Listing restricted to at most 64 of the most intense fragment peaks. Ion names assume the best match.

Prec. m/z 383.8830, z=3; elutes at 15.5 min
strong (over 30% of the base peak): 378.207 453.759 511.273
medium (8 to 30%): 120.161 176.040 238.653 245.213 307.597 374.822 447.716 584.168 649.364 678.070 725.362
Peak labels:
378.207 prec-NH3+++
453.759 y7++
511.273 y8++
649.364 y5
Best hit: KDTRPLTYR (90%)
Mods: none; Monoisotopic mass: 1148.6302 Da; Error: -2.6 ppm; Matched intensity: 64%; Backbone bonds with an ion: 3 of 8; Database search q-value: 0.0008; Precursor neutral mass: 1148.627 Da

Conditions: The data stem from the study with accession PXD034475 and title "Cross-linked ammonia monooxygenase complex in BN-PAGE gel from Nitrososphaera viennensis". Taxon: Nitrososphaera viennensis EN76. Experimental condition: strain: EN76; material: membrane protein complex (ammonia monooxygenase band); treatment: DSSO cross-linking; medium: freshwater medium with ammonium chloride and pyruvate, continuous culture; extract: DDM membrane extract, BN-PAGE band 7. The enzyme used for digestion was trypsin. Recorded with HCD fragmentation (instrument: Q Exactive HF).